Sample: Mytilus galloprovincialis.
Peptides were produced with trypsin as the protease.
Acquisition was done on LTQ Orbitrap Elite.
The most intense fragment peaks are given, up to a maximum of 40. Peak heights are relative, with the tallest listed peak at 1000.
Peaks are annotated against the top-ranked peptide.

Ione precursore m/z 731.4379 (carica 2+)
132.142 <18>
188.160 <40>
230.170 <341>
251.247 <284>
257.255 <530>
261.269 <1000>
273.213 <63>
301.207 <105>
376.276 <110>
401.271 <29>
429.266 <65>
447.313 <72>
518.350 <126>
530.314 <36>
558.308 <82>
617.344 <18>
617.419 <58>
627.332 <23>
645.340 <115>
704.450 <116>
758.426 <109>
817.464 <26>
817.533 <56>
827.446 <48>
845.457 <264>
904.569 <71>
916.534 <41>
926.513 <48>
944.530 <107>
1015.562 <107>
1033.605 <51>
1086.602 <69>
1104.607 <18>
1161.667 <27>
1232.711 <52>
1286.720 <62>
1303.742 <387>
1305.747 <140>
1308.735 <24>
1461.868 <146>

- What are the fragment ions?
  230.17 tag ion | 273.21 a1 | 301.21 b1 | 376.28 y1 | 401.27 a2 | 429.27 b2 | 447.31 y2 | 518.35 y3 | 530.31 a3 | 558.31 b3 | 617.34 a4 | 617.42 y4 | 627.33 b4-H2O | 645.34 b4 | 704.45 y5 | 758.43 b5 | 817.46 a6 | 817.53 y6 | 827.45 b6-H2O | 845.46 b6 | 904.57 y7 | 916.53 a7 | 926.51 b7-H2O | 944.53 b7 | 1015.56 b8 | 1033.61 y8 | 1086.60 b9 | 1161.67 y9 | 1461.87 p

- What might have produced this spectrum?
  [+229.1629]-AQESLSVAAK[+229.1629]
Probability correct: 99%

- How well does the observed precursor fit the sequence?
  Computed m/z 731.4375, giving +0.6 ppm error.

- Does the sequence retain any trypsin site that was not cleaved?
  Missed sites: 0.

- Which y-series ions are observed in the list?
  y1, y2, y3, y4, y5, y6, y7, y8 and y9.

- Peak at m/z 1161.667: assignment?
  The ion observed at m/z 1161.667 is y9. It represents the last 9 residues (QESLSVAAK), charge 1+.